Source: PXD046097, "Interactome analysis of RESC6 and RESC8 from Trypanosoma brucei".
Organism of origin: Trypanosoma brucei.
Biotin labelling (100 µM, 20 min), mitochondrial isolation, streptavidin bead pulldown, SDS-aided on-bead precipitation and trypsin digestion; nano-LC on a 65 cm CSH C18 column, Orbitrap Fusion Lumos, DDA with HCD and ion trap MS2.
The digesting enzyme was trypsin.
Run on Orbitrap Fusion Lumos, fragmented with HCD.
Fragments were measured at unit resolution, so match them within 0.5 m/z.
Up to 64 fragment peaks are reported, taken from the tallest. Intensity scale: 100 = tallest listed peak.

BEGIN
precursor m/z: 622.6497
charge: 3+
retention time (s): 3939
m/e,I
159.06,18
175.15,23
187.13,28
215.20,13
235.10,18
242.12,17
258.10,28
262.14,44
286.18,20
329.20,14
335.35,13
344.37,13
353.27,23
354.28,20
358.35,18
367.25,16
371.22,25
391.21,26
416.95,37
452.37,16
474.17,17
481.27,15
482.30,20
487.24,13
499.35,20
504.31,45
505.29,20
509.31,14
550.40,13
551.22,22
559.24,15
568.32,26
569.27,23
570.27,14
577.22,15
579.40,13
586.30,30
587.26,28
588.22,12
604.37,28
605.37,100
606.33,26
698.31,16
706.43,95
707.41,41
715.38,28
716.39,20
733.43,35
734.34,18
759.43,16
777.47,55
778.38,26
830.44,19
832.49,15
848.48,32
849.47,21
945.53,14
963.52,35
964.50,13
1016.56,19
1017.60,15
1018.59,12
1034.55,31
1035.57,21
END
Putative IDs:
#1 QELQSFVADAATTLESR 99%
Elemental formula: C79H128N22O30
Mass error: +5.7 ppm
Explained intensity: 64%
Bond coverage: 15 of 16
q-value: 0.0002
Protein: Uncharacterized protein (Tb11.01.2370, Q383L9)
Taxon: Trypanosoma brucei
Measured neutral mass: 1864.927 Da
Stretches of unproven order: Q1-E2
Annotated peaks: y1 (175.15), b2 (258.10), y2 (262.14), b3 (371.22), y3 (391.21), b7++ (416.95), b8++ (452.37), b4-H2O (481.27), y9++ or b4-NH3 (482.30), y4-NH3 (487.24), b4 (499.35), y4 (504.31), y4 M+1 (505.29), b5-H2O (568.32), b5 (586.30), y5 (605.37), y5 M+1 (606.33), y6 (706.43), y6 M+1 (707.41), b6-H2O (715.38), b6 (733.43), b6 M+1 (734.34), y7-H2O (759.43), y7 (777.47), y7 M+1 (778.38), b7 (832.49), y8 (848.48), y8 M+1 (849.47), y9 (963.52), y9 M+1 (964.50), y10 (1034.55), y10 M+1 (1035.57)